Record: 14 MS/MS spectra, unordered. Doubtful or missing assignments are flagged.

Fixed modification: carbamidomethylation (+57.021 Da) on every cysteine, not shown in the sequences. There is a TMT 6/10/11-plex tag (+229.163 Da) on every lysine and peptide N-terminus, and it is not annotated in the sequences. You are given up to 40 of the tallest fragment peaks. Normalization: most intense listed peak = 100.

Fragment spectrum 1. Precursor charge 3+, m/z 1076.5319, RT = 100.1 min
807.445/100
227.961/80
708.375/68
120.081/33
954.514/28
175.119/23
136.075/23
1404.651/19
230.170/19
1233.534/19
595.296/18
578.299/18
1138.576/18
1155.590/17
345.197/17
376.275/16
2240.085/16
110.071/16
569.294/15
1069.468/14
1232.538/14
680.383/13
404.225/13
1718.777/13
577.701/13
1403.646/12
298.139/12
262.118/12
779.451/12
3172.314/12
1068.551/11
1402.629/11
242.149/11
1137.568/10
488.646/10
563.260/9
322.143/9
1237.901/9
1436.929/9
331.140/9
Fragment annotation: 175.119 y1, 1069.468 y8, 1232.538 y9, 1402.629 y11, 345.197 b1, 595.296 b3, 708.375 b4, 807.445 b5, 954.514 b6, 1068.551 b7, 1155.590 b8, 563.260 y4-NH3, 1137.568 b8-H2O, 1138.576 b8-NH3, 680.383 a4, 779.451 a5, 262.118 internal FN, 120.081 immonium F, 136.075 immonium Y, 230.170 intact tag, 1233.534 y9 13C
Sequences that fit:
#1 DYSLVFNSIQ[Deamidated]LSDLGLYTCEVYNQR 0.20
#2 DYSLVFNSIQLSDLGLYTCEVYNQR via the M+1 peak 0.10
#3 another sequence or form 0.70

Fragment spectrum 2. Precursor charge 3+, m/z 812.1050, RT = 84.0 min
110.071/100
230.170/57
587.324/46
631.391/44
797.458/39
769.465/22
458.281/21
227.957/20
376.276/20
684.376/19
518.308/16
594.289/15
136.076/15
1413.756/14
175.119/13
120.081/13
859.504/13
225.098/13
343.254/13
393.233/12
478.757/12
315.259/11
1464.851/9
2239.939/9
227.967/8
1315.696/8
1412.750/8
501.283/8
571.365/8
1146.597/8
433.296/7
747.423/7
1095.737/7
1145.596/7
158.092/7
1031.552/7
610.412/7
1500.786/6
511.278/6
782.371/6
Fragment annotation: 175.119 y1, 518.308 y4, 631.391 y5, 859.504 y7, 1031.552 y9, 1145.596 y10, 1315.696 y12, 1412.750 y13, 343.254 b1, 458.281 b2, 587.324 b3, 684.376 b4, 797.458 b5, 511.278 b7 2+, 158.092 y1-NH3, 501.283 y4-NH3, 315.259 a1, 769.465 a5, 225.098 internal HS, 110.071 immonium H, 120.081 immonium F, 230.170 intact tag, 1146.597 y10 13C, 1413.756 y13 13C
Sequences that fit:
#1 IDEPLHSPGLNGDLDLPVFR via the M+1 peak 0.99
Calculated monoisotopic mass: 2432.2903 Da | Intensity explained: 75% | Bond coverage: 13 of 19 | Protein match: LD44824p (vlc, Q7K1T1) | Stretches of unproven order: H6-S7, G9-L10, G12-D13, L14-D15, P17-F19

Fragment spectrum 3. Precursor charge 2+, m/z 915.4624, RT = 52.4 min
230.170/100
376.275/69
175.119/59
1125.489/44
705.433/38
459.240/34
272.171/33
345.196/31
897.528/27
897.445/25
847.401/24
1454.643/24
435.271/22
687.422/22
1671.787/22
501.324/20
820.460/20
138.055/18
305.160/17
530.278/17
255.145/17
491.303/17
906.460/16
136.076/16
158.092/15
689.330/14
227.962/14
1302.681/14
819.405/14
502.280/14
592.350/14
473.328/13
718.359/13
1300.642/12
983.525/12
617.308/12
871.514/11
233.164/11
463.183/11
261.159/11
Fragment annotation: 376.275 y1, 491.303 y2, 592.350 y3, 705.433 y4, 820.460 y5, 983.525 y6, 1300.642 y9, 345.196 b1, 459.240 b2, 530.278 b3, 617.308 b4, 718.359 b5, 847.401 b6, 1125.489 b8, 1454.643 b11, 687.422 y4-H2O, 502.280 a3, 819.405 a6, 906.460 prec-H2O 2+, 136.076 immonium Y, 230.170 intact tag
Sequences that fit:
#1 N[Deamidated]NASTEYDLTDK 0.98
Calculated monoisotopic mass: 1828.9096 Da | Precursor error: +0.3 ppm | Intensity explained: 60% | Bond coverage: 11 of 11 | Stretches of unproven order: none

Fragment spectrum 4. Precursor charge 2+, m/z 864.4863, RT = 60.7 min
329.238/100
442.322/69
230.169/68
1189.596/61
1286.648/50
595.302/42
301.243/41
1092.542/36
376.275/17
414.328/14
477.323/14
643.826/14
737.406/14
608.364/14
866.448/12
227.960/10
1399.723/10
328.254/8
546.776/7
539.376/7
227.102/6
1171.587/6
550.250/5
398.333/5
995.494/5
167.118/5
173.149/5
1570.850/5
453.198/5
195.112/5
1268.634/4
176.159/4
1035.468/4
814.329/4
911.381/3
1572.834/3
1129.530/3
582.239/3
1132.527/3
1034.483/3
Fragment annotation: 376.275 y1, 477.323 y2, 608.364 y3, 737.406 y4, 866.448 y5, 995.494 y6, 1092.542 y7, 546.776 y7 2+, 1189.596 y8, 595.302 y8 2+, 1286.648 y9, 643.826 y9 2+, 1399.723 y10, 329.238 b1, 442.322 b2, 539.376 b3, 1171.587 y8-H2O, 1268.634 y9-H2O, 301.243 a1, 414.328 a2, 167.118 internal PP-CO, 195.112 internal PP, 227.102 internal PE, 453.198 internal PPEE, 550.250 internal PPPEE, 582.239 internal PPEEE, 230.169 intact tag
Sequences that fit:
#1 VLPPPEEEMTK 0.99
Calculated monoisotopic mass: 1726.9581 Da | Precursor error: -0.0 ppm | Intensity explained: 91% | Bond coverage: 10 of 10 | Stretches of unproven order: none

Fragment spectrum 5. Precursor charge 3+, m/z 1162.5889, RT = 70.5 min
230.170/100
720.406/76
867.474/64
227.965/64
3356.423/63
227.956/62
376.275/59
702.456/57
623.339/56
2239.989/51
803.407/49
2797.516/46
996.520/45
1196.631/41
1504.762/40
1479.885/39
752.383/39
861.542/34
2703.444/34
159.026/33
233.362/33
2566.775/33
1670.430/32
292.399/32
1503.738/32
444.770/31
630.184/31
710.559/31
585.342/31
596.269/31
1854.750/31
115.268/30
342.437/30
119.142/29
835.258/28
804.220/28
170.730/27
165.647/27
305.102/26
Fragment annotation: 376.275 y1, 720.406 y4, 867.474 y5, 996.520 y6, 1196.631 y8, 702.456 b2, 444.770 b3 2+, 623.339 b6 2+, 1503.738 b8, 752.383 b8 2+, 230.170 intact tag
Sequences that fit:
#1 KDWPMEEETPSNESVATVEFSEQK via the M+1 peak 0.90
Calculated monoisotopic mass: 3483.7324 Da | Intensity explained: 37% | Bond coverage: 9 of 23 | Protein match: Protein ELYS homolog (Elys, Q9VWE6) | Stretches of unproven order: K1-D2, P4-E6, T9-A16, T17-V18, S21-Q23

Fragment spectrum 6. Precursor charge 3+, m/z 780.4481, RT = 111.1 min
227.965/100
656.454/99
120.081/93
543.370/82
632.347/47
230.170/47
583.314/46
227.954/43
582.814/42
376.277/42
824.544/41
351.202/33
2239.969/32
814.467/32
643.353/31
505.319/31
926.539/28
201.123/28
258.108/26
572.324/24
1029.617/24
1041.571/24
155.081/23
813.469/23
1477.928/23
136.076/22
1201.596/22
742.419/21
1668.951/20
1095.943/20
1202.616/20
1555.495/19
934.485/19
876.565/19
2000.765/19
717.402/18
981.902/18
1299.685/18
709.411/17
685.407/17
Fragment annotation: 643.353 y6, 742.419 y7, 926.539 y9, 1041.571 y10, 1201.596 y11, 543.370 b3, 656.454 b4, 824.544 b6, 230.170 intact tag
Sequences that fit:
#1 SILLPALSLCDAIVNSLGPR via the M+1 peak 0.90
Calculated monoisotopic mass: 2337.3293 Da | Intensity explained: 29% | Bond coverage: 8 of 19 | Protein match: Nuclear pore complex protein Nup205 (Nup205, Q8IQV9) | Stretches of unproven order: S1-L3, P5-A6, L7-L9, A12-I13, N15-R20

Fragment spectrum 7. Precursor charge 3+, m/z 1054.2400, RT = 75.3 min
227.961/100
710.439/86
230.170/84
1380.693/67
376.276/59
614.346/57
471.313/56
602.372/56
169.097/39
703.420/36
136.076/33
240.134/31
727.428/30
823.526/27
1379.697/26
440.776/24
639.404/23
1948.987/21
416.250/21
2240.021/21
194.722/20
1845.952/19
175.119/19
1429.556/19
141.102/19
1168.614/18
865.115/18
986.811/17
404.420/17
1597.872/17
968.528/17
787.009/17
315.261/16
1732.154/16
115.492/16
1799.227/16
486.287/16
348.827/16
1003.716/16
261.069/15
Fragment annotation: 376.276 y1, 602.372 y3, 703.420 y4, 471.313 b3, 639.404 b5, 710.439 b6, 823.526 b7, 1597.872 b15, 240.134 internal PAA, 136.076 immonium Y, 230.170 intact tag
Sequences that fit:
#1 AAVPAAIGADTYAPVPAAIGADTYTPEK via the M+1 peak 0.90
Calculated monoisotopic mass: 3158.6905 Da | Intensity explained: 41% | Bond coverage: 8 of 27 | Stretches of unproven order: A1-V3, P4-A5, G8-V15, P16-Y24, P26-E27

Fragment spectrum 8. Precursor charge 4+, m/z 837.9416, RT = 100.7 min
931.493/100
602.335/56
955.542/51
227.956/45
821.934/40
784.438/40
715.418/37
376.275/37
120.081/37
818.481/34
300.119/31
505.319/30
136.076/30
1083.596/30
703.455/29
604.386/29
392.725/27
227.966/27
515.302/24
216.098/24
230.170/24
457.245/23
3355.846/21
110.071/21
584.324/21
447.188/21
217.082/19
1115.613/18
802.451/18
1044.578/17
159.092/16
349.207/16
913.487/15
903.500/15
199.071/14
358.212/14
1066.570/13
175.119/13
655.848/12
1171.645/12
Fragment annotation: 376.275 y1, 505.319 y2, 604.386 y3, 703.455 y4, 818.481 y5, 955.542 y6, 1083.596 y7, 821.934 y12 2+, 515.302 b3, 602.335 b4, 715.418 b5, 802.451 b6, 931.493 b7, 1044.578 b8, 1115.613 b9, 1066.570 y7-NH3, 584.324 b4-H2O, 784.438 b6-H2O, 913.487 b7-H2O, 903.500 a7, 199.071 internal SE-H2O, 216.098 internal SQ, 217.082 internal SE, 300.119 internal PSD, 447.188 internal PSDF, 110.071 immonium H, 120.081 immonium F, 230.170 intact tag
Sequences that fit:
#1 GEVSISELASQFDLPSDFLQHDVVEK via the M+1 peak 0.99
Calculated monoisotopic mass: 3346.7338 Da | Intensity explained: 77% | Bond coverage: 15 of 25 | Protein match: E3 UFM1-protein ligase 1 homolog (Ufl1, Q9VI55) | Stretches of unproven order: G1-V3, S10-L14, P15-L19

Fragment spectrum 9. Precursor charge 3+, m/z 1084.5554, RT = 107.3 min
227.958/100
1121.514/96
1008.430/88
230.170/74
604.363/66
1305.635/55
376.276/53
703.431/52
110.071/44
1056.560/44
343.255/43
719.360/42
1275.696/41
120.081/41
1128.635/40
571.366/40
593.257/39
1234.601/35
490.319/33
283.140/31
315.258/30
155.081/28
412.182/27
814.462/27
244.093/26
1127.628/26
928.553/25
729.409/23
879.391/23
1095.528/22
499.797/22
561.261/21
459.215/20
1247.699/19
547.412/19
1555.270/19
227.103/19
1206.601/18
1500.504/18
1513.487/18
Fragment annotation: 376.276 y1, 490.319 y2, 604.363 y3, 703.431 y4, 343.255 b1, 719.360 b4, 879.391 b5, 1008.430 b6, 1121.514 b7, 1234.601 b8, 1305.635 b9, 1056.560 y17-H2O 2+, 315.258 a1, 1206.601 a8, 230.170 intact tag
Sequences that fit:
#1 ICTDCELIALLEDDNGMELLVNNK via the M+1 peak 0.85
#2 another sequence or form 0.15
Calculated monoisotopic mass: 3249.6337 Da | Intensity explained: 50% | Bond coverage: 11 of 23 | Protein match: Protein purity of essence (poe, Q9VLT5) | Stretches of unproven order: C2-D4, L10-L20

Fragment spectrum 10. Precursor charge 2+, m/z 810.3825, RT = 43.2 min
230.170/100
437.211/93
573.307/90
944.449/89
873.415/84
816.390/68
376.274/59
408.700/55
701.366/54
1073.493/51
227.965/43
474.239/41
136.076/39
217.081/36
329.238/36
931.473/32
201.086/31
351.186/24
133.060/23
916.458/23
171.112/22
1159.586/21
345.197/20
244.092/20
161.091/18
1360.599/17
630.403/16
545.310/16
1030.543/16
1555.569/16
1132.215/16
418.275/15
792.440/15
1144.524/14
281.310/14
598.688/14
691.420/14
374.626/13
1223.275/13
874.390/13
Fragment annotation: 161.091 y2, 345.197 b1, 474.239 b2, 573.307 b3, 701.366 b4, 816.390 b5, 873.415 b6, 944.449 b7, 1073.493 b8, 1144.524 b9, 1360.599 b11, 545.310 a3, 916.458 a7, 171.112 internal VA, 201.086 internal AE, 217.081 internal SE, 244.092 internal QN[Deamidated], 230.170 intact tag
Sequences that fit:
#1 DEVQN[Deamidated]GAEASEVAA 0.99
Calculated monoisotopic mass: 1618.7525 Da | Precursor error: -1.3 ppm | Intensity explained: 57% | Bond coverage: 11 of 13 | Protein match: Anon1A4 (Df31, O16043) | Stretches of unproven order: S10-E11

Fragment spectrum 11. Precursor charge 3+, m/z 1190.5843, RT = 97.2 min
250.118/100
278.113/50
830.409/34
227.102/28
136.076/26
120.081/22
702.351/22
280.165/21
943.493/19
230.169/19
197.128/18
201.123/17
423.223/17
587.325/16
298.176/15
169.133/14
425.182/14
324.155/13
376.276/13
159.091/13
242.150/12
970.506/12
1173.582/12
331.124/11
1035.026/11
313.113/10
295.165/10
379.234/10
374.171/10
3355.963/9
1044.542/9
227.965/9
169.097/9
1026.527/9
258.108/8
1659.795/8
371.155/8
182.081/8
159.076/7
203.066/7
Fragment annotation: 376.276 y1, 702.351 b4, 1026.527 b7, 1173.582 b8, 120.081 immonium F, 136.076 immonium Y, 230.169 intact tag
Sequences that fit:
#1 DDLEARPM[Oxidation]PAQVTICPPGCEATYFPEK via the M+3 peak 0.45
#2 M[Oxidation]AGNSAAAGGDIDESLYSRQLYVLGHDAMRR 0.10
#3 DDLEARPMPAQVTICPP[Oxidation]GCEATYFPEK via the M+3 peak 0.05
#4 another sequence or form 0.40

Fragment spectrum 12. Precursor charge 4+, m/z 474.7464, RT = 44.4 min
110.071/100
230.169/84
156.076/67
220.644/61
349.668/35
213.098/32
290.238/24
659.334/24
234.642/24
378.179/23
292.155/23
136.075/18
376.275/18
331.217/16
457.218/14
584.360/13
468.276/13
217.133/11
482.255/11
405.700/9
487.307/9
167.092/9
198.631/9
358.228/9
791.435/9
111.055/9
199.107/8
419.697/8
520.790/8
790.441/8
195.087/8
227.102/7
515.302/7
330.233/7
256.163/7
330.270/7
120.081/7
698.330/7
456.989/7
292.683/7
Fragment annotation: 156.076 y1, 213.098 y2, 457.218 y4, 520.790 y7 2+, 331.217 b1, 468.276 b2, 234.642 b2 2+, 292.155 b3 2+, 698.330 b4, 349.668 b4 2+, 378.179 b5 2+, 195.087 y2-H2O, 419.697 b6-H2O 2+, 199.107 internal TP, 227.102 internal PE, 487.307 internal EK, 584.360 internal PEK, 110.071 immonium H, 120.081 immonium F, 230.169 intact tag
Sequences that fit:
#1 THDDGTPEKPFGH 0.99
Calculated monoisotopic mass: 1894.9579 Da | Precursor error: -0.8 ppm | Intensity explained: 65% | Bond coverage: 9 of 12 | Protein match: 60S ribosomal protein L27 (RpL27, Q9VBN5) | Stretches of unproven order: P7-K9, P10-F11

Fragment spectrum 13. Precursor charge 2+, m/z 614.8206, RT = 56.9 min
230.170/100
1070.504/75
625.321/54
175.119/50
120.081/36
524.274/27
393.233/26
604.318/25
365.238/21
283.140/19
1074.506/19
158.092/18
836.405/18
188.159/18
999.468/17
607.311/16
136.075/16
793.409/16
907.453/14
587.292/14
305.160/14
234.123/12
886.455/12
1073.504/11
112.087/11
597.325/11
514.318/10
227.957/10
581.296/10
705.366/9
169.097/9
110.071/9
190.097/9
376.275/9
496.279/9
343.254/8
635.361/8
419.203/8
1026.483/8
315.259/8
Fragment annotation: 175.119 y1, 604.318 y5, 705.366 y6, 836.405 y7, 393.233 b1, 524.274 b2, 625.321 b3, 793.409 b5, 907.453 b6, 158.092 y1-NH3, 305.160 y2-NH3, 419.203 y3-NH3, 587.292 y5-NH3, 607.311 b3-H2O, 365.238 a1, 496.279 a2, 597.325 a3, 169.097 internal PA, 283.140 internal PAN, 112.087 immonium R-NH3, 120.081 immonium F, 136.075 immonium Y, 230.170 intact tag
Sequences that fit:
#1 YMTPANFR 0.99
Calculated monoisotopic mass: 1227.6273 Da | Precursor error: -0.5 ppm | Intensity explained: 68% | Bond coverage: 6 of 7 | Protein match: Serine protease ndl (ndl, P98159) | Stretches of unproven order: P4-A5

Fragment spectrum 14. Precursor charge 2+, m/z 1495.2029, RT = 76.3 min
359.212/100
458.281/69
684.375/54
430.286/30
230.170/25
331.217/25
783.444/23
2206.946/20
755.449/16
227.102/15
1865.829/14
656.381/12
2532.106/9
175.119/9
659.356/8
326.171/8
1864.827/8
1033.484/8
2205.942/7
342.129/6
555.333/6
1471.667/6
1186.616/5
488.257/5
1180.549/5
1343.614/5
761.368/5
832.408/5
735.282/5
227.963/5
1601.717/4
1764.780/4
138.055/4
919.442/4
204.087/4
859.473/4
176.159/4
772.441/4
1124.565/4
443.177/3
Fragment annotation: 175.119 y1, 488.257 y4, 761.368 y6, 832.408 y7, 919.442 y8, 1033.484 y9, 1180.549 y10, 1343.614 y11, 1471.667 y12, 1864.827 y15, 2205.942 y18, 359.212 b1, 458.281 b2, 555.333 b3, 684.375 b4, 783.444 b5, 1124.565 b8, 331.217 a1, 430.286 a2, 656.381 a4, 755.449 a5, 227.102 internal PE, 326.171 internal VPE, 342.129 internal PED, 443.177 internal PEDT, 735.282 internal PEDTYE, 230.170 intact tag, 1865.829 y15 13C, 2206.946 y18 13C
Sequences that fit:
#1 EVPEVPEDTYEQYFNSACIQANR via the M+1 peak 0.98
Calculated monoisotopic mass: 2987.3810 Da | Intensity explained: 90% | Bond coverage: 15 of 22 | Protein match: Signal recognition particle subunit SRP72 (Srp72, Q5BHY9) | Stretches of unproven order: P6-D8, T9-E11, C18-I19, Q20-N22

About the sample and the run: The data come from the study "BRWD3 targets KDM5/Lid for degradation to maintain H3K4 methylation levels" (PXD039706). This sample is of Drosophila melanogaster origin. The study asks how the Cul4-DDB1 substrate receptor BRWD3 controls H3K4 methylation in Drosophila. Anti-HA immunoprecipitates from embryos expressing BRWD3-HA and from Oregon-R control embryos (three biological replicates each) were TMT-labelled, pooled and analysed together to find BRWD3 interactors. Digested with trypsin. Instrument: Orbitrap Fusion; fragmentation: HCD.